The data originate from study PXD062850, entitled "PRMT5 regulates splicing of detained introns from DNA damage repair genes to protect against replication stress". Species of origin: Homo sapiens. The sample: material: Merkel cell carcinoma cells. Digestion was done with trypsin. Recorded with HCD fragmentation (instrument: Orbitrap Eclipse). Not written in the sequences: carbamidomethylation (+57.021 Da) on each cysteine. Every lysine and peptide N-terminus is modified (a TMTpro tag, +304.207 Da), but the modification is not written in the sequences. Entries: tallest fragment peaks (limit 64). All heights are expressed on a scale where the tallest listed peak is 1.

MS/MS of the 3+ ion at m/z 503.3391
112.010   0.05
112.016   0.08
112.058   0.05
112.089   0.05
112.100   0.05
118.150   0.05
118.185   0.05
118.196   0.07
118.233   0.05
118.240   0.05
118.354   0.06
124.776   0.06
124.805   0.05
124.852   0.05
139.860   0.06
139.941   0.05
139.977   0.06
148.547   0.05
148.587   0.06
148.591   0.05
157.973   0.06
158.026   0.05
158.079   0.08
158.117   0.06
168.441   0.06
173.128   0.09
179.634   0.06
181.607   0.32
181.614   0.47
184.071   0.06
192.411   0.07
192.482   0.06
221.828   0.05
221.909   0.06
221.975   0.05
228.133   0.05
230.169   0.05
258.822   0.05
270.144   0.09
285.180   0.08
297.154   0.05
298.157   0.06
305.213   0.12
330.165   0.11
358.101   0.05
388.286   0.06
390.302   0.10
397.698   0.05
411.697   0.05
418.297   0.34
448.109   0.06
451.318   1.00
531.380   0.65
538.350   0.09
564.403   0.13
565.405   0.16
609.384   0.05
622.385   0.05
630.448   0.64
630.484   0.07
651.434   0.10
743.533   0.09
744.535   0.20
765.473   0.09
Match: LIVLNSLK (about even) or LLVLNSLK (about even)
Leucine and isoleucine cannot be told apart here.
Observed mass: 1506.995 Da
Fragment annotation for the leading candidate: 228.133 is internal LN | 305.213 is whole tag | 390.302 is a1 | 418.297 is b1 | 451.318 is y1 | 531.380 is b2 | 564.403 is y2 | 630.448 is b3 | 651.434 is y3 | 743.533 is b4 | 765.473 is y4